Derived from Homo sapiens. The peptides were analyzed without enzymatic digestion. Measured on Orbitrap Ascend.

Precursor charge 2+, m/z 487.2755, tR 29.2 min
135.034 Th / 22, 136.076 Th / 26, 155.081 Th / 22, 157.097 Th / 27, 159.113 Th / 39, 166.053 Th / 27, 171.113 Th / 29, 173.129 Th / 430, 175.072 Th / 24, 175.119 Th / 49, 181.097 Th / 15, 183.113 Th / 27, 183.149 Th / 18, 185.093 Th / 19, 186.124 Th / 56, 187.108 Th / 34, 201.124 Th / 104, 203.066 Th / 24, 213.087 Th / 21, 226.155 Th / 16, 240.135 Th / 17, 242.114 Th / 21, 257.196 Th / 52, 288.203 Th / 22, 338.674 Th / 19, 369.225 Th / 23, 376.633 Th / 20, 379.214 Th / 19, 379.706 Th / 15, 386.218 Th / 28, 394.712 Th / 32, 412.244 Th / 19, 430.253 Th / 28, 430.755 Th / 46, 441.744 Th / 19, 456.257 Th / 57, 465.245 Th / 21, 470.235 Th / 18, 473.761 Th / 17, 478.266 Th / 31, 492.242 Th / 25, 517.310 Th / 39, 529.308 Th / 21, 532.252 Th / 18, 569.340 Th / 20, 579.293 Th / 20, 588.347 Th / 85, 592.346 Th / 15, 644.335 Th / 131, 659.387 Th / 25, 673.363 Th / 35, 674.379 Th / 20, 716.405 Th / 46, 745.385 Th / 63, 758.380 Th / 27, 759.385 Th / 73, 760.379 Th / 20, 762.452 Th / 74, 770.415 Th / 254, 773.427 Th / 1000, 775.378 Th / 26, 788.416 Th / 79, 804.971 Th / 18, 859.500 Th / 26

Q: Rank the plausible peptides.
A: TVGGAAGVVSR
Est. probability: 99%
Close rivals: -

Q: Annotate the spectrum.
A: 157.10: int(VG); 159.11: int(VS-CO); 173.13: a2; 175.12: y1; 183.11: b2-H2O; 187.11: int(VS); 201.12: b2; 240.14: b3-H2O; 478.27: prec-H2O^2+; 517.31: y5; 588.35: y6; 659.39: y7; 716.41: y8; 773.43: y9

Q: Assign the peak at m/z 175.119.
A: The signal at m/z 175.119 corresponds to y1, namely the last residue (R), charge 1+.

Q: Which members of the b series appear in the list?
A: b2.

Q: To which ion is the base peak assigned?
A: m/z 773.427 is assigned as y9, that is, the last 9 residues (GGAAGVVSR), charge 1+.

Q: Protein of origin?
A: Intermembrane lipid transfer protein VPS13C (VPS13C, Q709C8), residues 3470 to 3480.